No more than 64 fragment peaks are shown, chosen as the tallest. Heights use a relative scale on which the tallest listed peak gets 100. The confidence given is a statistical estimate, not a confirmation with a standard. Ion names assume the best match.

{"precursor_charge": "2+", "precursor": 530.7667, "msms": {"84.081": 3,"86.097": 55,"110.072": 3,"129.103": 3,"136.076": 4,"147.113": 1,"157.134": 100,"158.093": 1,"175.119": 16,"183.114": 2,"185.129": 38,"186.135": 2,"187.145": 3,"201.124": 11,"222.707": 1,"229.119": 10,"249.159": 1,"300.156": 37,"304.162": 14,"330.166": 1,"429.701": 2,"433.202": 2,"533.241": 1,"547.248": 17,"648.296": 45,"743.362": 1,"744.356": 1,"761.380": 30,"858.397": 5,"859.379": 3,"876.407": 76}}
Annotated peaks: 157.134 (a2) | 876.407 (y7) | 86.097 (L/I immonium) | 648.296 (y5) | 185.129 (b2) | 300.156 (b3) | 761.380 (y6) | 547.248 (y4) | 175.119 (y1) | 304.162 (y2) | 201.124 (internal LD-CO) | 229.119 (internal LD) | 858.397 (y7-H2O) | 859.379 (y7-NH3) | 433.202 (y3) | 429.701 (y7-H2O 2+) | 186.135 (b2 iso1) | 744.356 (y6-NH3) | 158.093 (y1-NH3) | 743.362 (y6-H2O) | 330.166 (internal DLT)
Peptide: ALDLTNEER
Match probability: 99%
Molecular formula: C43H73N13O18 | Share of listed intensity explained: 95% | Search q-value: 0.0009 | Taxon: Sordaria macrospora | Specificity: one end was not made by the enzyme | Residues whose order the peaks leave open: A1-L2

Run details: The material is from Sordaria macrospora. Experimental condition: material: mycelium; medium: Sordaria Westergaard's medium with 50 nM biotin and 40 mg/L arginine; time: 4 days growth; treatment: biotin boost 10 µM, 30 min; extract: biotin affinity purification (Strep-Tactin). Protease: trypsin. The peptides were measured on Q Exactive HF. The software merged each recognised isotope cluster into one peak at charge 1.